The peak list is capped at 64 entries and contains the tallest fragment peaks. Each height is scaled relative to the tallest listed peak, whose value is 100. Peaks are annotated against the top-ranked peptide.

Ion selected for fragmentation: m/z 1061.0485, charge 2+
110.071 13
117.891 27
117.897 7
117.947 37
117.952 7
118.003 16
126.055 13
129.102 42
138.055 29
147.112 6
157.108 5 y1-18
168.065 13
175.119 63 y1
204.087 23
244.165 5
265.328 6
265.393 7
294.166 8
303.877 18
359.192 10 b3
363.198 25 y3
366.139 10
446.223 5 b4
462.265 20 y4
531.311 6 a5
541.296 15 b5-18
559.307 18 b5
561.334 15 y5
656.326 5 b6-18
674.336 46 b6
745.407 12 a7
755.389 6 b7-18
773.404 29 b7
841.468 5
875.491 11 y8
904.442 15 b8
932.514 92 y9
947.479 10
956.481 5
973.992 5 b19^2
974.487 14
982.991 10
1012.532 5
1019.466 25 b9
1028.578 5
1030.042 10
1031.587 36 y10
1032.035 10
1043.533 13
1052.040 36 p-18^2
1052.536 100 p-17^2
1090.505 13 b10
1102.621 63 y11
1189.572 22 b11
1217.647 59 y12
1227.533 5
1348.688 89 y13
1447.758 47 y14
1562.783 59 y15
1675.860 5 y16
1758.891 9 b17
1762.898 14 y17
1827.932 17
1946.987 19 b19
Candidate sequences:
  KTESIDVMDAVGSNIVVSTR (prob. 99%)
Mods: none | Theoretical neutral mass: 2120.0783 Da | Mass error: +1.9 ppm | Explained intensity: 72% | Bonds covered: 14 of 19 | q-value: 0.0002 | Protein match: NADH-ubiquinone oxidoreductase 75 kDa subunit, mitochondrial (NDUFS1, P28331) | Position in protein: 247-266 | Taxon: Homo sapiens

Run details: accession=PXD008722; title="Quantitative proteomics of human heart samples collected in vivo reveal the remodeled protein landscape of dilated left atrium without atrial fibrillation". Biological source: Homo sapiens. Experimental condition: material: right atrium biopsy; clinical group: mitral valve regurgitation; fraction: 7. Proteins were digested with trypsin. Data were collected with HCD fragmentation on Q Exactive.